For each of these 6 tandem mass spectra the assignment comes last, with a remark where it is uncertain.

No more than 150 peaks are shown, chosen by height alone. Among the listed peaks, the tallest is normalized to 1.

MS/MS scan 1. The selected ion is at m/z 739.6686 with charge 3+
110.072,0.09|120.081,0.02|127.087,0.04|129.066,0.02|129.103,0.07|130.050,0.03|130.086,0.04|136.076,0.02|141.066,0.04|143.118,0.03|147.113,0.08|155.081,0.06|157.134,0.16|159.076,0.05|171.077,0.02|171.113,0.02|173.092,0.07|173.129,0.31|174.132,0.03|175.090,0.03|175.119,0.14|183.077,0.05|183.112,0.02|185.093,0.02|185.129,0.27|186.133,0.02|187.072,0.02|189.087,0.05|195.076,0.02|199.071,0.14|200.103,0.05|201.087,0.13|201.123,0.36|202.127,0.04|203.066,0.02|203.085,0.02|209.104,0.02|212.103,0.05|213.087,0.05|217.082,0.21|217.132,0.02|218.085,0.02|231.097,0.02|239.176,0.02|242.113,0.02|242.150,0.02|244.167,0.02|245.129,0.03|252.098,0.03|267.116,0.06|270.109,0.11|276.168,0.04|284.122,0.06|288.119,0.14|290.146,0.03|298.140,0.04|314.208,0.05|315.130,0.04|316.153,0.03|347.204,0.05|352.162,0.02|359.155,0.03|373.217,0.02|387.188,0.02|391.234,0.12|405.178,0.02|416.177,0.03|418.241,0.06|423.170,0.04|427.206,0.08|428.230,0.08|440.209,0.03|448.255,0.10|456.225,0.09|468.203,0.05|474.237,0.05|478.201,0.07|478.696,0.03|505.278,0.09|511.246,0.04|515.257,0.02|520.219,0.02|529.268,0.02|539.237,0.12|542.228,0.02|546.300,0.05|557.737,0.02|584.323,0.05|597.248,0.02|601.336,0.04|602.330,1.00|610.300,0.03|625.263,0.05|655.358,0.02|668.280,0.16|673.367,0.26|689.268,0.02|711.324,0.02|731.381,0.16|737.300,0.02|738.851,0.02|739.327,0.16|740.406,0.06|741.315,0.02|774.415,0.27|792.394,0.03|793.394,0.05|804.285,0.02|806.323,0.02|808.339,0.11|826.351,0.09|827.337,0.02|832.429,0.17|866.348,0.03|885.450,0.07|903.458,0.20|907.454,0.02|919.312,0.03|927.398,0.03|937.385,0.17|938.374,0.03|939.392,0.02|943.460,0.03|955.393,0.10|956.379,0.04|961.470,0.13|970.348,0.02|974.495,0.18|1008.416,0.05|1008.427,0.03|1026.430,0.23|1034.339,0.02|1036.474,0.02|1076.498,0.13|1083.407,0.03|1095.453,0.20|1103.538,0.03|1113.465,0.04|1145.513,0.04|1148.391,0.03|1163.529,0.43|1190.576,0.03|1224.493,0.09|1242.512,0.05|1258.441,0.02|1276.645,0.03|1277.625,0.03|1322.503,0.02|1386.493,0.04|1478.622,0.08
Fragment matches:
147.113 → y1
391.234 → y3
448.255 → y4
505.278 → y5
602.330 → y6
673.367 → y7
774.415 → y8
903.458 → y9
974.495 → y10
1103.538 → y11
1190.576 → y12
203.085 → b2
468.203 → b4
539.237 → b5
668.280 → b6
826.351 → b8
955.393 → b9
478.201 → b9 2+
1026.430 → b10
1113.465 → b11
1242.512 → b12
129.103 → y1-H2O
130.086 → y1-NH3
885.450 → y9-H2O
808.339 → b8-H2O
937.385 → b9-H2O
938.374 → b9-NH3
1008.416 → b10-H2O
1095.453 → b11-H2O
1224.493 → b12-H2O
175.090 → a2
440.209 → a4
511.246 → a5
927.398 → a9
127.087 → PG-CO internal
141.066 → AS-H2O internal
155.081 → PG internal
159.076 → AS internal
173.092 → TA internal
183.077 → AE-H2O internal
189.087 → SE-CO internal
199.071 → SE-H2O internal
201.087 → AE internal
209.104 → HA internal
212.103 → PGG internal
213.087 → ET-H2O internal
217.082 → SE internal
217.132 → PF-CO internal
231.097 → ET internal
245.129 → PF internal
270.109 → EAS-H2O internal
288.119 → EAS internal
359.155 → AEAS internal
456.225 → PGGPF internal
110.072 → immonium H
120.081 → immonium F
218.085 → SE internal isotope
Proposed peptides:
1) AMQHAEASEASEAETAPGGPFK isolated at M+1 [confident]
Calculated mass: 2214.9852 Da; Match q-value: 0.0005; Source protein: Zinc finger protein 48 isoform X1 (LOC118268911, A0A9R0E8M9); Residues: 747-768; Observed mass: 2215.984 Da (M+1 peak)

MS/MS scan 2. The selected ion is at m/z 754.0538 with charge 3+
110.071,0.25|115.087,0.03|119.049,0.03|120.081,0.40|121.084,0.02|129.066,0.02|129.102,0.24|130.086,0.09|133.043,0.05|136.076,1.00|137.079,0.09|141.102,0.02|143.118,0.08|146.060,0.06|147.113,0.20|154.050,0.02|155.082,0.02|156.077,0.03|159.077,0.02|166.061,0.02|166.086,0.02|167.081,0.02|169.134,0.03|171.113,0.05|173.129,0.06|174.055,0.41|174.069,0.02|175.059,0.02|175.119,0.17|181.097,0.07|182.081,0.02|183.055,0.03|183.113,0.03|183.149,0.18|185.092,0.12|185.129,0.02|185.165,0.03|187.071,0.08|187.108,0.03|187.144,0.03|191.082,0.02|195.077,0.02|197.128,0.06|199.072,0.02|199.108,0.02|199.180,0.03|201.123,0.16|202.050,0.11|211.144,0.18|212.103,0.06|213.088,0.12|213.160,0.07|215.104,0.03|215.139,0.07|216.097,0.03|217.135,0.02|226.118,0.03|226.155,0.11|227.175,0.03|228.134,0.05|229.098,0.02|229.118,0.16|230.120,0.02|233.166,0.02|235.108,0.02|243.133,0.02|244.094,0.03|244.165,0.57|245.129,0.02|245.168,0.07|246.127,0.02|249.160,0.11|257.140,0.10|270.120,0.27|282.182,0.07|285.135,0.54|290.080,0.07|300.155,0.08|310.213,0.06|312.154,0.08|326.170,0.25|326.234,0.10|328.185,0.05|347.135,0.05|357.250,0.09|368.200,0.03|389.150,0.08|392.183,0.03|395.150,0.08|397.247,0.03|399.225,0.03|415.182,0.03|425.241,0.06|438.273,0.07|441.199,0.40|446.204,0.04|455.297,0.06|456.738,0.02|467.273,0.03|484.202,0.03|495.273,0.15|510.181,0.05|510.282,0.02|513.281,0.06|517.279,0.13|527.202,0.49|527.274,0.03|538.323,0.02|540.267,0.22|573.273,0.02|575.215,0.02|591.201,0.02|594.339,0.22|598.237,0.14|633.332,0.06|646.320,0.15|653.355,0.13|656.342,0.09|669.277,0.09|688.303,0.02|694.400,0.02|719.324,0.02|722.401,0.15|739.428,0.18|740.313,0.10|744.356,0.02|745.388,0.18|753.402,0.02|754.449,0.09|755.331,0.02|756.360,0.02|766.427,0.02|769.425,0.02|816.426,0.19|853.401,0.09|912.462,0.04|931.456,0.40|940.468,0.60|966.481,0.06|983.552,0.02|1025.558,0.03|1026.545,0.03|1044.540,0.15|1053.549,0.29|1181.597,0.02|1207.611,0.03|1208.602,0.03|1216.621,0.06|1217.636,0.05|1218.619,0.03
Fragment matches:
147.113 → y1
244.165 → y2
357.250 → y3
517.279 → y4
646.320 → y5
745.388 → y6
816.426 → y7
931.456 → y8
1044.540 → y9
1207.611 → y10
285.135 → b2
495.273 → b4
594.339 → b5
722.401 → b6
940.468 → b7
1053.549 → b8
527.274 → b8 2+
1216.621 → b9
129.102 → y1-H2O
130.086 → y1-NH3
226.155 → y2-H2O
656.342 → b10-H2O 2+
257.140 → a2
467.273 → a4
694.400 → a6
1025.558 → a8
143.118 → AV-CO internal
159.077 → DA-CO internal
171.113 → AV internal
183.149 → PI-CO internal
185.165 → IV-CO internal
187.071 → DA internal
201.123 → LD-CO internal
211.144 → PI internal
213.160 → IV internal
228.134 → VQ internal
229.118 → LD internal
290.080 → EC[+57.0215] internal
300.155 → LDA internal
310.213 → PIV internal
347.135 → QW[+31.9898] internal
389.150 → VEC[+57.0215] internal
392.183 → YLD internal
399.225 → LDAV internal
415.182 → DAVE internal
438.273 → PIVQ internal
446.204 → VQW[+31.9898] internal
769.425 → PIVQW[+31.9898]L internal
110.071 → immonium H
120.081 → immonium F
133.043 → immonium C(cam)
136.076 → immonium Y
121.084 → immonium F isotope
137.079 → immonium Y isotope
230.120 → LD internal isotope
245.168 → y2 isotope
Proposed peptides:
1) FHPIVQW[+31.9898]LYLDAVEC[+57.0215]LPK [fairly confident]
Calculated mass: 2259.1398 Da; Precursor mass error: -0.1 ppm; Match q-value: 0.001; Source protein: E1 ubiquitin-activating enzyme (LOC118269427, A0A2H1X2R9); Residues: 407-424; Observed mass: 2259.140 Da

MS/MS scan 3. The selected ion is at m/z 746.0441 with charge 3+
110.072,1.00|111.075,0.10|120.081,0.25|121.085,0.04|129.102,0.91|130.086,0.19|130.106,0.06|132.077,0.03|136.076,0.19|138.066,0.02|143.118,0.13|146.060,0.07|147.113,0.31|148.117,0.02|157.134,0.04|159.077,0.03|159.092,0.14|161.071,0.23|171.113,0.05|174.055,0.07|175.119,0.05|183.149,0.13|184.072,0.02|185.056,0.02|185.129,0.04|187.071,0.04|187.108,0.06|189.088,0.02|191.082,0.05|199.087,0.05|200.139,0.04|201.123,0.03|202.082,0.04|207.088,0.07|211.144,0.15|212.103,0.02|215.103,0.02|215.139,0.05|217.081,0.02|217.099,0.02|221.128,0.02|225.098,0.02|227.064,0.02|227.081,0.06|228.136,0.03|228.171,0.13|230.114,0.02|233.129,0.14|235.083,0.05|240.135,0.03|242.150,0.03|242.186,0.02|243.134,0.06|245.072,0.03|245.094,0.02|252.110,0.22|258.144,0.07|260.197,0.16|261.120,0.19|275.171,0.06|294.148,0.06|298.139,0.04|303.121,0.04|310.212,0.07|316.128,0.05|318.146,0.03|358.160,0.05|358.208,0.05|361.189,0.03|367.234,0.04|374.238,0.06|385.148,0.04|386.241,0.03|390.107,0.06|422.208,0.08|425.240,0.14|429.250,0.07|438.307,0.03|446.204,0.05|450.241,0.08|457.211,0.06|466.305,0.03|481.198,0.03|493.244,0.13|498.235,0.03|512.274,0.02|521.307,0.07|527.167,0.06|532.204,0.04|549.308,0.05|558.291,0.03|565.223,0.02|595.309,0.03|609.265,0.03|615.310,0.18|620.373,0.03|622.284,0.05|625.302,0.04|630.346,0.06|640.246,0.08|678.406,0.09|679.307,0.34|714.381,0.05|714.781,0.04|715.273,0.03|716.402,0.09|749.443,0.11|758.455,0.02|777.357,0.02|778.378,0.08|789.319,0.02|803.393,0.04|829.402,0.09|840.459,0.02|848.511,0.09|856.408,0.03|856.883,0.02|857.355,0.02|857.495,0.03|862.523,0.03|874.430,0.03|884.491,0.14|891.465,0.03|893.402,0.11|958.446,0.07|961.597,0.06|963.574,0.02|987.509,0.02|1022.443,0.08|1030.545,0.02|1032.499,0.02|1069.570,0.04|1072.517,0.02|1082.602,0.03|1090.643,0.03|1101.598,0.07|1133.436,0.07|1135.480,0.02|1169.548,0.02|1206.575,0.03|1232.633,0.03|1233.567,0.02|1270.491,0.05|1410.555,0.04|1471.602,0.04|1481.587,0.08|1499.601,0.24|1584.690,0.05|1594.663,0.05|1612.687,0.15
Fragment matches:
147.113 → y1
275.171 → y2
422.208 → y3
493.244 → y4
622.284 → y5
679.307 → y6
778.378 → y7
893.402 → y8
1022.443 → y9
1206.575 → y11
228.171 → b2
438.307 → b4
1101.598 → b10
129.102 → y1-H2O
130.086 → y1-NH3
258.144 → y2-NH3
358.208 → y3-CH4SO
558.291 → y5-CH4SO
615.310 → y6-CH4SO
714.381 → y7-CH4SO
829.402 → y8-CH4SO
958.446 → y9-CH4SO
211.144 → b2-NH3
310.212 → PLV internal
358.160 → LED internal
425.240 → PLVD internal
512.274 → PLVDS internal
159.092 → immonium W
130.106 → y1-H2O isotope
148.117 → y1 isotope
Proposed peptides:
1) VKPLVDSTW[+3.9949]ALEDVGEAM[+15.9949]QK [leaning]
Observed mass: 2235.110 Da

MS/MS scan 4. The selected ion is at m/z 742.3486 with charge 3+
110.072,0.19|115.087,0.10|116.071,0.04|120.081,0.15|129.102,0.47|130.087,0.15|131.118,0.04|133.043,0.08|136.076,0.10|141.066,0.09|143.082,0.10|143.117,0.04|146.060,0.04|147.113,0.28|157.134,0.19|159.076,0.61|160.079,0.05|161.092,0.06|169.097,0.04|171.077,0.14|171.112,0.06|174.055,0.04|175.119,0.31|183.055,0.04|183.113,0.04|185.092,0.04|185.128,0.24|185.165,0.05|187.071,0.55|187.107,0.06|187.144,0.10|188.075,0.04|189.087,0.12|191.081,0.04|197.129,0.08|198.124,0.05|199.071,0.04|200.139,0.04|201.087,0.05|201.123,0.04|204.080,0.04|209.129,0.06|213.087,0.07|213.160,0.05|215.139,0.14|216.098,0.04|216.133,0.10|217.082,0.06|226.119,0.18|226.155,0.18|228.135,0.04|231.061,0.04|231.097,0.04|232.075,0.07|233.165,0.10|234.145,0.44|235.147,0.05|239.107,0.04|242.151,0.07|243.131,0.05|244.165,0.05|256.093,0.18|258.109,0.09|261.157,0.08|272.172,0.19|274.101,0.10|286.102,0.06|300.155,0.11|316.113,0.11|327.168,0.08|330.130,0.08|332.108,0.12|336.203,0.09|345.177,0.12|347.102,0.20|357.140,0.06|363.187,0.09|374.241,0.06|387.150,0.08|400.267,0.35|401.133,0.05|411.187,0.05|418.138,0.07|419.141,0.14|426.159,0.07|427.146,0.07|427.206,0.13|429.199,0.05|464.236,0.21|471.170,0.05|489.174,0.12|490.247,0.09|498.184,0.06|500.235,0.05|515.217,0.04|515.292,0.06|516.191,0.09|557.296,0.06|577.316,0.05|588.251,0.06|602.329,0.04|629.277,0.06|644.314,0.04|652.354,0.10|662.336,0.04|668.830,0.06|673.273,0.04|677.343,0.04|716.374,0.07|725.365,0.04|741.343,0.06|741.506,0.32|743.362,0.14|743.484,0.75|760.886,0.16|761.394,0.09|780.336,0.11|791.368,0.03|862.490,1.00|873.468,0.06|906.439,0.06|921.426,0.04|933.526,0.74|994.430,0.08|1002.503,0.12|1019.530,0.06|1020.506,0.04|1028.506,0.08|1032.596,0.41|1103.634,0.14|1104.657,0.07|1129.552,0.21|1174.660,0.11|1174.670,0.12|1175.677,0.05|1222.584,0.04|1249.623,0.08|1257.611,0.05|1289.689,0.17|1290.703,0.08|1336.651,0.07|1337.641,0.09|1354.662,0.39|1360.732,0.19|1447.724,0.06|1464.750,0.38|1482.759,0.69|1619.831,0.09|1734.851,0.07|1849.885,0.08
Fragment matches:
175.119 → y1
272.172 → y2
400.267 → y3
515.292 → y4
652.354 → y5
862.490 → y7
933.526 → y8
1032.596 → y9
1103.634 → y10
1174.670 → y11
1289.689 → y12
1360.732 → y13
760.886 → y14 2+
1619.831 → y15
1734.851 → y16
1849.885 → y17
187.071 → b2
274.101 → b3
256.093 → b3-H2O
357.140 → b4-H2O
159.076 → a2
242.151 → AAV internal
258.109 → ADA internal
330.130 → DDV internal
332.108 → TDD internal
347.102 → C[+57.0215]AD internal
418.138 → C[+57.0215]ADA internal
419.141 → STDD internal
110.072 → immonium H
133.043 → immonium C(cam)
160.079 → a2 isotope
188.075 → b2 isotope
761.394 → y14 2+ isotope
1175.677 → y11 isotope
1290.703 → y12 isotope
Proposed peptides:
1) DASTDDVC[+57.0215]ADAAVAPLHDKPR isolated at M+1 [confident]
Calculated mass: 2223.0226 Da; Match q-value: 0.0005; Source protein: Tubby-like protein (LOC118270892, A0A9R0DQF5); Residues: 116-136; Observed mass: 2224.024 Da (M+1 peak)

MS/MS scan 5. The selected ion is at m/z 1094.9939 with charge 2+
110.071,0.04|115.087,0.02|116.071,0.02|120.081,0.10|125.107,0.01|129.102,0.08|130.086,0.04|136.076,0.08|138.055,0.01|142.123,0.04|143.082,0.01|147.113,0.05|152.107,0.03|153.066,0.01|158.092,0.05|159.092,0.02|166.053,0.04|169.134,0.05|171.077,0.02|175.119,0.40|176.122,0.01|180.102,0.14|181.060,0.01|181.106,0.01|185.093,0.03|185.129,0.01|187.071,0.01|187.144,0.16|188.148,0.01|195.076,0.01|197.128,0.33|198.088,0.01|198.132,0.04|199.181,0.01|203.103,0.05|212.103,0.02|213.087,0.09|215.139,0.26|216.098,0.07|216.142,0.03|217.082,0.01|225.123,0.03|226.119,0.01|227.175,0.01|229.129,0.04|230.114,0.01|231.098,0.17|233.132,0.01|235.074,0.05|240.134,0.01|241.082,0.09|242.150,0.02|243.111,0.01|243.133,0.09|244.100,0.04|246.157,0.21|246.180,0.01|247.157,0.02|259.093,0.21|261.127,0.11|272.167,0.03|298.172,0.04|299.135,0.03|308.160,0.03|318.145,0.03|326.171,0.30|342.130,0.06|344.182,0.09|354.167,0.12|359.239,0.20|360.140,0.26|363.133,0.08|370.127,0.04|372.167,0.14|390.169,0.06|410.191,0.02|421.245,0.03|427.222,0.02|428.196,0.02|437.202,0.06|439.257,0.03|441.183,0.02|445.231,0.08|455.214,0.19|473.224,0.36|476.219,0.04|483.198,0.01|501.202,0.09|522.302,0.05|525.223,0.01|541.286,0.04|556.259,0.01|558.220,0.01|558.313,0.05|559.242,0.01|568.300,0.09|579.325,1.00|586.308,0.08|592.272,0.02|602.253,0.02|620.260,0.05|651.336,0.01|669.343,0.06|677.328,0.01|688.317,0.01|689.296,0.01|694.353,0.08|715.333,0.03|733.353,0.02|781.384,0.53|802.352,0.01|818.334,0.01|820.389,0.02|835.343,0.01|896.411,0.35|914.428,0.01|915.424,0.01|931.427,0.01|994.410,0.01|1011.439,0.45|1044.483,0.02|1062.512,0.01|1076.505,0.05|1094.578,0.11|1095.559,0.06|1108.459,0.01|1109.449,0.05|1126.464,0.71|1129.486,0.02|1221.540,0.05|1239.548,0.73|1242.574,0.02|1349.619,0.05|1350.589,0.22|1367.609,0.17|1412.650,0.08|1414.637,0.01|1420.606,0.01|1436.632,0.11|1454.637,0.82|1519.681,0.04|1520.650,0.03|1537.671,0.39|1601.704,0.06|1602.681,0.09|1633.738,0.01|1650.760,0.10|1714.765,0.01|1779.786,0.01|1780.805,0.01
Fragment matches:
175.119 → y1
246.157 → y2
359.239 → y3
522.302 → y4
579.325 → y5
694.353 → y6
781.384 → y7
896.411 → y8
1011.439 → y9
1126.464 → y10
1239.548 → y11
1367.609 → y12
1454.637 → y13
1714.765 → y15
215.139 → b2
344.182 → b3
473.224 → b4
586.308 → b5
158.092 → y1-NH3
229.129 → y2-NH3
677.328 → y6-NH3
994.410 → y9-NH3
1108.459 → y10-H2O
1221.540 → y11-H2O
1350.589 → y12-NH3
1436.632 → y13-H2O
1537.671 → y14-CH4SO
1650.760 → y15-CH4SO
197.128 → b2-H2O
326.171 → b3-H2O
455.214 → b4-H2O
568.300 → b5-H2O
669.343 → b6-CH4SO
715.333 → b6-H2O
1044.483 → b9-NH3
187.144 → a2
445.231 → a4
558.313 → a5
185.129 → LA internal
198.088 → SQ-H2O internal
203.103 → TE-CO internal
213.087 → TE-H2O internal
216.098 → SQ internal
225.123 → EL-H2O internal
231.098 → TE internal
233.132 → LM[+15.9949]-CO internal
235.074 → M[+15.9949]S internal
241.082 → EE-H2O internal
242.150 → QL internal
243.133 → EL internal
259.093 → EE internal
261.127 → LM[+15.9949] internal
342.130 → TEE-H2O internal
360.140 → TEE internal
363.133 → M[+15.9949]SQ internal
390.169 → ELM[+15.9949] internal
476.219 → LM[+15.9949]SQ internal
136.076 → immonium Y
176.122 → y1 isotope
188.148 → a2 isotope
198.132 → b2-H2O isotope
216.142 → b2 isotope
247.157 → y2 isotope
Proposed peptides:
1) LTEELM[+15.9949]SQLDDDSDGYLAR isolated at M+2 [confident]
Calculated mass: 2185.9685 Da; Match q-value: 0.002; Observed mass: 2187.973 Da (M+2 peak)

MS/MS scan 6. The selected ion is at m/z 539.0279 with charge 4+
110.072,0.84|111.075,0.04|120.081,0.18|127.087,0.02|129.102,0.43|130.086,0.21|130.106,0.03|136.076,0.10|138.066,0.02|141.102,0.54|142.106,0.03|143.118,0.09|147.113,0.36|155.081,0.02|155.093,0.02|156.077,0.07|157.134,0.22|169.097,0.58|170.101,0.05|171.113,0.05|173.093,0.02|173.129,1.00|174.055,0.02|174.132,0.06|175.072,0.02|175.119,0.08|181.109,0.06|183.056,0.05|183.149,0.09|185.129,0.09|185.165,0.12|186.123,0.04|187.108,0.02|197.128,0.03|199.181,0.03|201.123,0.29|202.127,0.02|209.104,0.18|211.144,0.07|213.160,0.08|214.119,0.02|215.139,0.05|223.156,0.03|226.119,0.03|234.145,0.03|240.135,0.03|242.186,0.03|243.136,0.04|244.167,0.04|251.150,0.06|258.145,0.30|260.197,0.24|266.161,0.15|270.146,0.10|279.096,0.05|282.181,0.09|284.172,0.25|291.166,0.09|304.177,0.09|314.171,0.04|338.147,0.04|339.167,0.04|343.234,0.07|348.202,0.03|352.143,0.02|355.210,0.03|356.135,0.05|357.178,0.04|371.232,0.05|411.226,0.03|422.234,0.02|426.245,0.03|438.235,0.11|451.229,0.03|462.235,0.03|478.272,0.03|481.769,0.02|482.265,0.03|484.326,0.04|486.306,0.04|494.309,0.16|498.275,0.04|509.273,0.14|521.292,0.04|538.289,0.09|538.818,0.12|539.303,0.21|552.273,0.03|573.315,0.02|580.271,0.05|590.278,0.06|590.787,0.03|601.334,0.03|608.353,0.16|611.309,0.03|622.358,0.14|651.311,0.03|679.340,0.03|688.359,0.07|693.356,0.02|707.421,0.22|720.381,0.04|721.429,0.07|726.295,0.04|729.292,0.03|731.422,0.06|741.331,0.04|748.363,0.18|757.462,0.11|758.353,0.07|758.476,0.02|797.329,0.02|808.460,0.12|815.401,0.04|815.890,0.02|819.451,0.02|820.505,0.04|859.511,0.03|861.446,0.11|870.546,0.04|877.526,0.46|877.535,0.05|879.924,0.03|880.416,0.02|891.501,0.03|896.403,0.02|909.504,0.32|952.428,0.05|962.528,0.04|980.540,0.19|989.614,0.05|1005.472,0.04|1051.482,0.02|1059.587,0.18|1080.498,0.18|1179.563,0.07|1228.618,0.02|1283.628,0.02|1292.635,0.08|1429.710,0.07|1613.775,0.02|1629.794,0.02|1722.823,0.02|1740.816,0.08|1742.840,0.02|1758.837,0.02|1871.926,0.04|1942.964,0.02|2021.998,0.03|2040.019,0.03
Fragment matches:
147.113 → y1
284.172 → y2
355.210 → y3
426.245 → y4
758.353 → y6
952.428 → y8
1080.498 → y10
1179.563 → y11
1429.710 → y13
1629.794 → y15
815.401 → y15 2+
1758.837 → y16
879.924 → y16 2+
1871.926 → y17
1942.964 → y18
2040.019 → y19
211.144 → b2
282.181 → b3
861.446 → b8
601.334 → b12 2+
129.102 → y1-H2O
130.086 → y1-NH3
266.161 → y2-H2O
741.331 → y6-NH3
1740.816 → y16-H2O
2021.998 → y19-H2O
183.149 → a2
314.171 → AIE internal
338.147 → AEH internal
411.226 → PAIE internal
451.229 → AEHL internal
482.265 → PAIEA internal
110.072 → immonium H
111.075 → immonium H isotope
130.106 → y1-H2O isotope
Proposed peptides:
1) LPAIEAEHLVGAGHW[+31.9898]NAAHK [fairly confident]
Calculated mass: 2152.0814 Da; Precursor mass error: +0.5 ppm; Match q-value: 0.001; Source protein: Nuclear pore complex protein Nup98-Nup96 (LOC118280944, A0A9R0F2A6); Residues: 1675-1694; Observed mass: 2152.082 Da

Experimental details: Organisms in this study: Spodoptera frugiperda and Trichoplusia ni. The peptides come from proteins digested with trypsin. These are deconvoluted peaks, so an ion of higher charge, the precursor included, can appear at its 1+ m/z.